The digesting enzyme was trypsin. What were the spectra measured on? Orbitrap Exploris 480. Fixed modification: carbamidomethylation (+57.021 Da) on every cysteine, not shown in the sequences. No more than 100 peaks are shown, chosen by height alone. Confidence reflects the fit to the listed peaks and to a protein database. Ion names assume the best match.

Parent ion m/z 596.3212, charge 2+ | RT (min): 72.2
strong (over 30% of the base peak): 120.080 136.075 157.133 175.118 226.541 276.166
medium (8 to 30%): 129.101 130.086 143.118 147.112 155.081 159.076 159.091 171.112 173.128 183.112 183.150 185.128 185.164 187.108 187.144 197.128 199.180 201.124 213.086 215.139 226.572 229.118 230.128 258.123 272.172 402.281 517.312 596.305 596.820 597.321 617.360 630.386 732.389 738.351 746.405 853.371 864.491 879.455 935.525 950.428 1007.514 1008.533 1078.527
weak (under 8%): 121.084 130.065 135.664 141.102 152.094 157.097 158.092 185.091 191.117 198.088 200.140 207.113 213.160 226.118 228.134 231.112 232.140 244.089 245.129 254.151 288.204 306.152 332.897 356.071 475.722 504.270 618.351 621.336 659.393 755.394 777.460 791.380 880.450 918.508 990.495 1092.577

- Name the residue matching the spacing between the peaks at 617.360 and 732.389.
  gap=115.029; residue=aspartate (D); residue mass=115.027

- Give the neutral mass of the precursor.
  1190.628 Da, which is the difference m/z − 1.00728 multiplied by 2.

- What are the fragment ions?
  175.118 y1, 276.166 y2, 617.360 y5, 732.389 y6, 879.455 y7, 1007.514 y8, 185.128 b2, 158.092 y1-NH3, 990.495 y8-NH3, 157.133 a2, 120.080 F immonium, 121.084 F immonium isotope

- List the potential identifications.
  1) LAQFDILDTR (secure, 99%)